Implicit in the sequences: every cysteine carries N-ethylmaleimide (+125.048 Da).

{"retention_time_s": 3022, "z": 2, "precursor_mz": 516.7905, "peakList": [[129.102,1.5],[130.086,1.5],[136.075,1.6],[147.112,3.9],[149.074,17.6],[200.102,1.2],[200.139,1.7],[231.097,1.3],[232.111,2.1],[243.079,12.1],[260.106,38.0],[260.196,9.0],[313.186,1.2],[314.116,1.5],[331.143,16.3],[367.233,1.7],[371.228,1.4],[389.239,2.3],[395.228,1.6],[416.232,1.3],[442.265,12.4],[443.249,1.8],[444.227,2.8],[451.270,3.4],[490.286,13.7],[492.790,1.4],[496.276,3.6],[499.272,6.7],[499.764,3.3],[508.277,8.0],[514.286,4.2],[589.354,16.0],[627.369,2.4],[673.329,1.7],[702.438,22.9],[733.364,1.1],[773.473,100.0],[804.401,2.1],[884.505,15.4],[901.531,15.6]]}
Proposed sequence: MQALVTEIK (prob. 0.99)
Modified residues: none | Calculated mass: 1031.5685 Da | Precursor mass error: -2.0 ppm | Intensity explained: 86% | Bonds covered: 8 of 8 | Precursor neutral mass: 1031.566 Da | Residues whose order the peaks leave open: none
Peaks accounted for: 147.112 y(1), 260.196 y(2), 389.239 y(3), 490.286 y(4), 589.354 y(5), 702.438 y(6), 773.473 y(7), 901.531 y(8), 451.270 y(8)^2, 260.106 b(2), 331.143 b(3), 444.227 b(4), 129.102 y(1)-18, 130.086 y(1)-17, 371.228 y(3)-18, 884.505 y(8)-17, 442.265 y(8)-18^2, 243.079 b(2)-17, 314.116 b(3)-17, 232.111 a(2), 416.232 a(4), 508.277 prec-17^2, 200.102 int QA, 231.097 int TE, 313.186 int QAL, 443.249 int LVTE

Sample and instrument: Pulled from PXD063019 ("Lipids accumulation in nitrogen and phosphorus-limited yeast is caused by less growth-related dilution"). Species listed for the study: Yarrowia lipolytica and Rhodotorula toruloides. Sample conditions: strain: IFO0880; material: cells; method: label-free data-dependent acquisition, Orbitrap Fusion Lumos. Cleavage enzyme: trypsin. Frag. method: HCD.